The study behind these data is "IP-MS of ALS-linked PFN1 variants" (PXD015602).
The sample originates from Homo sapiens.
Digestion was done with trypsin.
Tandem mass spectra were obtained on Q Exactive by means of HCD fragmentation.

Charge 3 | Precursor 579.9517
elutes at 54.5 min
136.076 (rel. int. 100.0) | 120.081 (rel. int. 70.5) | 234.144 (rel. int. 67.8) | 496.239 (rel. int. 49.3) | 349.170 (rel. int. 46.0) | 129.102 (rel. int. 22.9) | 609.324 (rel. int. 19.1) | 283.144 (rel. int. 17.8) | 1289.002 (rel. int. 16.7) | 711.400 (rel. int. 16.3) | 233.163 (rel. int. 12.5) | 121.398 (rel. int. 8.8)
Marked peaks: 136.08 immonium Y; 120.08 immonium F; 234.14 y2; 496.24 y4; 349.17 y3; 129.10 y1-H2O; 609.32 y5
Proposed peptides:
#1 LYENLGEYFIFDSK (confidence 0.90)
Modifications: none
Monoisotopic mass: 1736.8298 Da
Error: +2.0 ppm
Bond coverage: 4 of 13
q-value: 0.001
Protein match: Protein diaphanous homolog 2 (DIAPH2, O60879)
Residues: 971-984
Precursor neutral mass: 1736.833 Da